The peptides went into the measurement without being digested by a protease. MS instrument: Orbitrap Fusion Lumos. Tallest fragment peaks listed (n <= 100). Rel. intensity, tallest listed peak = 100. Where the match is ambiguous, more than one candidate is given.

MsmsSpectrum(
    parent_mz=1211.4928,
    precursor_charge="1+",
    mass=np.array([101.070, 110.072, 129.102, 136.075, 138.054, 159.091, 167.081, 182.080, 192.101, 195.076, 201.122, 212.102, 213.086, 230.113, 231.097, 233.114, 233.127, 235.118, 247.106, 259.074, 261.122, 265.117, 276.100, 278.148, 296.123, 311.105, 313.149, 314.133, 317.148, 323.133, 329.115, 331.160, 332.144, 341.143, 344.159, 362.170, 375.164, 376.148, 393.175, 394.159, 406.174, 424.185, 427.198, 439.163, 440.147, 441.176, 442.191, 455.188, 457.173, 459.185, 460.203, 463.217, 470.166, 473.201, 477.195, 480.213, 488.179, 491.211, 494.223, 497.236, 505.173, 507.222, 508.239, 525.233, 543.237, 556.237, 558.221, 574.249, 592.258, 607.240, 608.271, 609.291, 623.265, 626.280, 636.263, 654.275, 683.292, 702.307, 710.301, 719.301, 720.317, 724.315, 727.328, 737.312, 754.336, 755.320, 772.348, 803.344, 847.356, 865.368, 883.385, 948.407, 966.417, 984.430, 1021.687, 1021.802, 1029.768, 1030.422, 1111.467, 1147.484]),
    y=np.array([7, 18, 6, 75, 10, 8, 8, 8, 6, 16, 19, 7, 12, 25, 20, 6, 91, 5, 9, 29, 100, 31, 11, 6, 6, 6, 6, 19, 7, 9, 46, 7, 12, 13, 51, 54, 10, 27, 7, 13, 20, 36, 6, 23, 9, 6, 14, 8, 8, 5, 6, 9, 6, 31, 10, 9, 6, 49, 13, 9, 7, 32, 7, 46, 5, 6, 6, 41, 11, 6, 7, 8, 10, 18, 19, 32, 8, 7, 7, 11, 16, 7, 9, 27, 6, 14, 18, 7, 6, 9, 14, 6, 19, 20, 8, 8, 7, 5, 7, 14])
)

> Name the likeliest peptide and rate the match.
YPYTETQM(+15.99)Y (prob. 0.99)

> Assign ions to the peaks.
Q immonium at 101.070; Y immonium at 136.075; y1 at 182.080; a2 at 233.127; b2 at 261.122; y2-CH4SO at 265.117; y2-H2O at 311.105; int(TET-H2O) at 314.133; y2 at 329.115; int(TET) at 332.144; int(PYT-H2O) at 344.159; int(PYT) at 362.170; int(YTE-H2O) at 376.148; y3-CH4SO at 393.175; int(YTE) at 394.159; b3 at 424.185; y3-H2O at 439.163; y3 at 457.173; int(TETQ) at 460.203; int(PYTE) at 491.211; y4-CH4SO at 494.223; a4 at 497.236; b4-H2O at 507.222; b4 at 525.233; y4 at 558.221; int(PYTET) at 592.258; y5-CH4SO at 623.265; a5 at 626.280; b5-H2O at 636.263; b5 at 654.275; int(PYTETQ) at 720.317; y6-CH4SO at 724.315; a6 at 727.328; b6-H2O at 737.312; b6 at 755.320; b7-H2O at 865.368; b7 at 883.385; b8-CH4SO at 966.417; y8-CH4SO at 984.430; b8 at 1030.422; precursor-CH4SO at 1147.484

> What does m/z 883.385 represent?
At m/z 883.385 the ion is b7, which denotes the first 7 residues (YPYTETQ), charge 1+.

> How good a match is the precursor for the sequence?
From the calculated m/z, 1211.4925, an error of +0.2 ppm follows.

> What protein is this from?
Transcription factor RFX3 (RFX3, P48380, Homo sapiens), residues 77 to 85.